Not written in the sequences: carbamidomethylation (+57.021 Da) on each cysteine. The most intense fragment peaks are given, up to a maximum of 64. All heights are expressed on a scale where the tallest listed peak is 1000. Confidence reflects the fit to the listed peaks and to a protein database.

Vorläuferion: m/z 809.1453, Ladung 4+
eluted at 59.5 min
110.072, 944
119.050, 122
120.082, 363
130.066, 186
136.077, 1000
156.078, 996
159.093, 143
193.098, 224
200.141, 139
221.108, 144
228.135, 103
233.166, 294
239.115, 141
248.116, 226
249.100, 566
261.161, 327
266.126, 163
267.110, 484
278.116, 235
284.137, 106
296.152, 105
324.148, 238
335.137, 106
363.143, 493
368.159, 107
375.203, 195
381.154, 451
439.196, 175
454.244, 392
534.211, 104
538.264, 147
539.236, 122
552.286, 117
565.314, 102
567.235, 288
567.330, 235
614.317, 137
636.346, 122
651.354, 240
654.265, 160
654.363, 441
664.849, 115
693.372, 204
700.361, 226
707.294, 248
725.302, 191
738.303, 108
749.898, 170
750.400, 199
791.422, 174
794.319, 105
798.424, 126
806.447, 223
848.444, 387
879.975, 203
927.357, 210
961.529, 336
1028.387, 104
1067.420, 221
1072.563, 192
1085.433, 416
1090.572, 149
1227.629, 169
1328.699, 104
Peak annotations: y1 156.078; y2 284.137; y4 454.244; y5 567.330; y6 654.363; y7 791.422; y8 848.444; y9 961.529; y10 1090.572; y11 1227.629; y11²⁺ 614.317; y12²⁺ 664.849; y13²⁺ 700.361; y14²⁺ 749.898; y15²⁺ 806.447; y16²⁺ 879.975; b3 381.154; b4 567.235; b5 654.265; b6 725.302; b8 927.357; b10 1085.433; y2-H2O 266.126; y2-NH3 267.110; y6-H2O 636.346; y10-H2O 1072.563; b3-H2O 363.143; b6-H2O 707.294; b7-H2O 794.319; b10-H2O 1067.420; b10-H2O²⁺ 534.211; a4 539.236; internal NL-CO 200.141; internal NL 228.135; internal LF-CO 233.166; internal TH 239.115; internal LF 261.161; internal YN 278.116; internal HW-CO 296.152; internal HW 324.148; internal GYN 335.137; internal THE 368.159; internal NLF 375.203; internal ATHE 439.196; imm(H) 110.072; imm(F) 120.082; imm(Y) 136.077; imm(W) 159.093; y14²⁺ M+1 750.400
Putative peptide: NEHWSASDTGYNLFLVATHEIGHSLGLQH
Confidence: 0.99
Other candidates: -
Mods: none | Elemental formula: C144H209N41O45 | Calculated monoisotopic mass: 3232.5326 Da | From protein: Matrix metalloproteinase-26 (MMP26, Q9NRE1) | Protein positions: 190-218 | Protein's organism: Homo sapiens | Measured neutral mass: 3232.552 Da

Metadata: Source organism: Homo sapiens. Tandem mass spectra were obtained by HCD.